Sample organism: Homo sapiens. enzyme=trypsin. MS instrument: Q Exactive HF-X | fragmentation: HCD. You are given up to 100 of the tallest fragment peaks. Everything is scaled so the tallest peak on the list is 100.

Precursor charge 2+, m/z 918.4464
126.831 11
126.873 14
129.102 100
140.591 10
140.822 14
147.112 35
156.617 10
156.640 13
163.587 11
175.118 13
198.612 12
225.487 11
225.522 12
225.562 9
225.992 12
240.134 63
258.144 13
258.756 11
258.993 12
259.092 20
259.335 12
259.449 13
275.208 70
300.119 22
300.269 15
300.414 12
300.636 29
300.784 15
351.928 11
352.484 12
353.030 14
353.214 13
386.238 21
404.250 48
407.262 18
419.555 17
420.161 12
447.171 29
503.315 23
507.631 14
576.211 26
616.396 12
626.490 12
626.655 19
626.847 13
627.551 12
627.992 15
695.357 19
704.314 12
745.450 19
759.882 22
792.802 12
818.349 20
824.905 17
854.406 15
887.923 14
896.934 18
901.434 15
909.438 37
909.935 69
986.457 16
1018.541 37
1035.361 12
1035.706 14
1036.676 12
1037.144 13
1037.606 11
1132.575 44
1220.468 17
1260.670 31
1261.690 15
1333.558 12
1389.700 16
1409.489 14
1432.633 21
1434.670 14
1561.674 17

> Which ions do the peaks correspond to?
m/z 147.11: y1
m/z 275.21: y2
m/z 404.25: y3
m/z 503.32: y4
m/z 616.40: y5
m/z 745.45: y6
m/z 1018.54: y9
m/z 1132.58: y10
m/z 1260.67: y11
m/z 1389.70: y12
m/z 695.36: y12^2
m/z 759.88: y13^2
m/z 447.17: b4
m/z 576.21: b5
m/z 704.31: b6
m/z 818.35: b7
m/z 1220.47: b11
m/z 1333.56: b12
m/z 1432.63: b13
m/z 1561.67: b14
m/z 129.10: y1-H2O
m/z 386.24: y3-H2O
m/z 300.12: b3-H2O
m/z 909.44: precursor-H2O^2
m/z 909.94: precursor-NH3^2
m/z 240.13: int. EK-H2O
m/z 258.14: int. EK
m/z 259.09: int. EE

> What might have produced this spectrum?
1) TSEEEKNGSEELVEKK | 99%

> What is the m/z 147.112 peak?
At m/z 147.112: y1, corresponding to the last residue (K), charge 1+.